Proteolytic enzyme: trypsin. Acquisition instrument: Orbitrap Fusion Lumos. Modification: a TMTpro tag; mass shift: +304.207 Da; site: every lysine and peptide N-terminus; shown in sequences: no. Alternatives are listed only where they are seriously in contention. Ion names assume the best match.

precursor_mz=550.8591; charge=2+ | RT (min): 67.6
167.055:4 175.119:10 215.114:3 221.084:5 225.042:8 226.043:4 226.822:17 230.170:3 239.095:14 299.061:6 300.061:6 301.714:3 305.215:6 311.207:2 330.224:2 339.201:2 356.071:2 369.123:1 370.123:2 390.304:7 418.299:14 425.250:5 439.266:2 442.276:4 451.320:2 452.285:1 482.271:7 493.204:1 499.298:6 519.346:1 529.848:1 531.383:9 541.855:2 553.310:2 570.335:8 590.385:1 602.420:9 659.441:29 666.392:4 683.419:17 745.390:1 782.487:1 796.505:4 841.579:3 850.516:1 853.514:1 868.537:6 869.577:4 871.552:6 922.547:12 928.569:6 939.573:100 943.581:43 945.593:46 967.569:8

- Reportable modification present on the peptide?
  Modifications to report: none.

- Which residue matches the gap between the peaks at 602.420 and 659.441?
  Delta = 57.021; match: glycine (G) (residue mass 57.021).

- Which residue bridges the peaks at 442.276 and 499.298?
  The gap comes to 57.022. The residue that fits is glycine (G), residue mass 57.021.

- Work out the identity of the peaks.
  175.119 y1; 442.276 y4; 499.298 y5; 570.335 y6; 683.419 y7; 418.299 b1; 531.383 b2; 602.420 b3; 659.441 b4; 869.577 b6; 215.114 y2-NH3; 425.250 y4-NH3; 482.271 y5-NH3; 553.310 y6-NH3; 666.392 y7-NH3; 390.304 a1; 841.579 a6; 541.855 precursor-H2O^2+; 339.201 internal-LAGP; 305.215 whole tag

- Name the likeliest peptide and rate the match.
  {"ILAGPLGR": "99%"}

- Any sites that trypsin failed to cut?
  None present.

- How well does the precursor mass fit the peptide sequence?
  The computed m/z is 550.8592; the error is therefore -0.2 ppm.